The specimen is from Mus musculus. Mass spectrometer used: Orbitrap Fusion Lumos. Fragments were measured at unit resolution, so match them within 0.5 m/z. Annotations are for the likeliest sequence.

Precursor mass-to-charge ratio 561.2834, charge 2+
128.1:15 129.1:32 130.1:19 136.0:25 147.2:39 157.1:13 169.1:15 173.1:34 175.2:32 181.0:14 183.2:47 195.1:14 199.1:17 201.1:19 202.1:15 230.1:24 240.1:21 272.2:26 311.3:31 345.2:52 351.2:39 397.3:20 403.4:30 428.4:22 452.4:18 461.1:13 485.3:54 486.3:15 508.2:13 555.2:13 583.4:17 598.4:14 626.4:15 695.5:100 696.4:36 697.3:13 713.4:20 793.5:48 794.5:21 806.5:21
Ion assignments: y1-H2O+ at 129.1, y1+ at 147.2, a2+ at 173.1, b2-H2O+ at 183.2, b2+ at 201.1, b3-H2O+ at 311.3, y3+ at 345.2, y7++ at 397.3, y4-H3PO4+ at 428.4, y5-H3PO4+ at 485.3, y5-H3PO4+ M+1 at 486.3, y5+ at 583.4, y6-H3PO4+ at 598.4, y7-H3PO4+ at 695.5, y7+ at 793.5, y7+ M+1 at 794.5
Best match: VTQPLGT(ph)PTK
Reliability: near certain
Modifications: phosphorylation on T7; Precursor error: -0.6 ppm; Cleavages seen: 5 of 9; Protein: Nitric oxide synthase 1 (Nos1, Q9Z0J4); Residues: 122-131; Observed mass: 1120.552 Da